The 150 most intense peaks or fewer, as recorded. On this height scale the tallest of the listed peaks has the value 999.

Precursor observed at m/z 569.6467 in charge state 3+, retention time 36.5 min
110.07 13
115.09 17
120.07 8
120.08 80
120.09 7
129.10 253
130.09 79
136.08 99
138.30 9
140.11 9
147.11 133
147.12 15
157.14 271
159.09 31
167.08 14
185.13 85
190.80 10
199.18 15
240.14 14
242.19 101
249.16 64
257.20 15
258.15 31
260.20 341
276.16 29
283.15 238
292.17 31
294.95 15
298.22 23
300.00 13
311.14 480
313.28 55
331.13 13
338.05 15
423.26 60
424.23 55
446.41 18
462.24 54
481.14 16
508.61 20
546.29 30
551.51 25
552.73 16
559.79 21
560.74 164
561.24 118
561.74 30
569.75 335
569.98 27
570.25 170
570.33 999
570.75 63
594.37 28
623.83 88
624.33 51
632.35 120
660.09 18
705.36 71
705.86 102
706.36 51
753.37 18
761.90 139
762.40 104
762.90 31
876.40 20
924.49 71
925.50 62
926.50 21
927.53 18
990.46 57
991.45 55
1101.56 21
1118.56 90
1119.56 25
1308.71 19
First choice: ALLYKKNEDGLWEK, 0.99
Precursor mass error: +8.4 ppm; Explained intensity: 34%; Bonds covered: 9 of 13; Observed mass: 1705.918 Da; Stretches of unproven order: A1-L2, N7-D9, G10-L11
Marked peaks: y1 (147.11); y2 (276.16); y3 (462.24); y5 (632.35); y8 (990.46); y9 (1118.56); y9 2+ (559.79); y10 2+ (623.83); y11 2+ (705.36); y12 2+ (761.90); b2 (185.13); b3 (298.22); y1-H2O (129.10); y1-NH3 (130.09); y2-H2O (258.15); a2 (157.14); immonium Y (136.08); immonium W (159.09); y10 2+ 13C (624.33); y11 2+ 13C (705.86); y11 2+ 13C2 (706.36); y12 2+ 13C (762.40); y12 2+ 13C2 (762.90); y8 13C (991.45); y9 13C (1119.56)

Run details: Sample origin: Homo sapiens. Enzyme: trypsin. The method of fragmentation was HCD.